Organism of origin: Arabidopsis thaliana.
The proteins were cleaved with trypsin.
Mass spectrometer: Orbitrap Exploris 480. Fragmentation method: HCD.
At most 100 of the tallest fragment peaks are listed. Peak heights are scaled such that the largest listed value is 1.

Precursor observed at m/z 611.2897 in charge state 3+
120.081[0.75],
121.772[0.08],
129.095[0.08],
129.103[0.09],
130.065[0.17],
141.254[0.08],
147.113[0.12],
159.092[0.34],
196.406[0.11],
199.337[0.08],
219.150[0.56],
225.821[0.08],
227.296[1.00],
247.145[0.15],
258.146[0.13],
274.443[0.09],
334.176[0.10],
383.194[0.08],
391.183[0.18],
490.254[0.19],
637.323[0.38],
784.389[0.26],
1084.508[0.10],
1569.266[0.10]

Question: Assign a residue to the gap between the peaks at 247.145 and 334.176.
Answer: The peaks are 87.031 apart, matching serine (S) with residue mass 87.032.

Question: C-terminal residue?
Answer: Residue: lysine (K).

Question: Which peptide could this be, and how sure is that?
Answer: FVSPTSENWFFVDEK, 0.99

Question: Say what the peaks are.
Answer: 147.113 [y1]; 391.183 [y3]; 490.254 [y4]; 637.323 [y5]; 784.389 [y6]; 1084.508 [y8]; 247.145 [b2]; 334.176 [b3]; 129.103 [y1-H2O]; 258.146 [y2-H2O]; 219.150 [a2]; 120.081 [imm. F]; 159.092 [imm. W]

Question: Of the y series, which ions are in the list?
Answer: y1, y3, y4, y5, y6 and y8.

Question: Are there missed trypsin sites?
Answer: Missed cleavages: none.

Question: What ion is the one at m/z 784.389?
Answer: It is y6 at m/z 784.389: the last 6 residues (FFVDEK), charge 1+.